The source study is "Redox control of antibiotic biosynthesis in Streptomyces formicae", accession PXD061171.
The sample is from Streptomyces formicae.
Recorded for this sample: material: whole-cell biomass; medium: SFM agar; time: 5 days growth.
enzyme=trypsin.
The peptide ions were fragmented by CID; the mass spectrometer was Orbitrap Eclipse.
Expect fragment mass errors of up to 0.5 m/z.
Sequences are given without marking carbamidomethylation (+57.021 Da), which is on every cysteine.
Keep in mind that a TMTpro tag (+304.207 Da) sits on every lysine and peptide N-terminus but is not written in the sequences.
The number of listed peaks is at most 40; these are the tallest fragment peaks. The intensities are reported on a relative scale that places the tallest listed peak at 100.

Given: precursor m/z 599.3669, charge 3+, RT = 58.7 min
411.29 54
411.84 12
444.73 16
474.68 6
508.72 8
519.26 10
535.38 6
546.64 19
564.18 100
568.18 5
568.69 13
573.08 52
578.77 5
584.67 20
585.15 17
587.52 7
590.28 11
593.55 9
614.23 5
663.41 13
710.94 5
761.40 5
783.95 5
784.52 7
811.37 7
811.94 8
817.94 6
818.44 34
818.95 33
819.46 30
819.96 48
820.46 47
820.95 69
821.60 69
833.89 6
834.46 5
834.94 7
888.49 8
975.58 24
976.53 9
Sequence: AGQTVVDITKR
Confidence in the match: high, 90%
PTMs: only the fixed ones | Precursor mass error: -1.3 ppm | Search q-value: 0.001 | Taxon: Streptomyces formicae | Observed mass: 1795.079 Da
Peak labels: 411.29 y4 2+, 568.18 y7 2+, 593.55 p-H2O 3+, 710.94 y10 2+, 761.40 b5, 811.37 b10 2+, 821.60 y4, 975.58 b7, 976.53 b7 isotope